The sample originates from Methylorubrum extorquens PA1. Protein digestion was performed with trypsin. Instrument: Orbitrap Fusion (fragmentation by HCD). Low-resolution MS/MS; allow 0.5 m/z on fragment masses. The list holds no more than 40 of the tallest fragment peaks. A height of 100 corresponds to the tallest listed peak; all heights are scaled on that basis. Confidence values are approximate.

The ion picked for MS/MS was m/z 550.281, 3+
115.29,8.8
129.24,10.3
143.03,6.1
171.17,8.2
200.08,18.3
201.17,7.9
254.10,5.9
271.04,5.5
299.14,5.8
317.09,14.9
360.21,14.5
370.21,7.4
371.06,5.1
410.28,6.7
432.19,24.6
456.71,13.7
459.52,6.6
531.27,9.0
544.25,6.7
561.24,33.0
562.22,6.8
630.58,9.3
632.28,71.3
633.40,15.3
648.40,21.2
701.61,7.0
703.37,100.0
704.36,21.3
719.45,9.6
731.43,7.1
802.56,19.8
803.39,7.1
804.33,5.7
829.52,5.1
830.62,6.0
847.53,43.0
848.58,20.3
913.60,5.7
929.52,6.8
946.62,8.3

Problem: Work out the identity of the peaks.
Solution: 432.19 [y4], 561.24 [y5 +E], 632.28 [y6 +A], 703.37 [y7 +A], 802.56 [y8 +V], 648.40 [b6], 719.45 [b7 +A], 360.21 [b7++], 847.53 [b8 +Q], 946.62 [b9 +V], 456.71 [y9-H2O++], 829.52 [b8-H2O], 929.52 [b9-NH3], 317.09 [y3 or b3], 562.22 [y5 isotope], 633.40 [y6 isotope], 704.36 [y7 isotope], 803.39 [y8 isotope], 848.58 [b8 isotope]

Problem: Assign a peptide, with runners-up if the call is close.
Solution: KSTPYAAQVAAEDAAR (confidence 99%)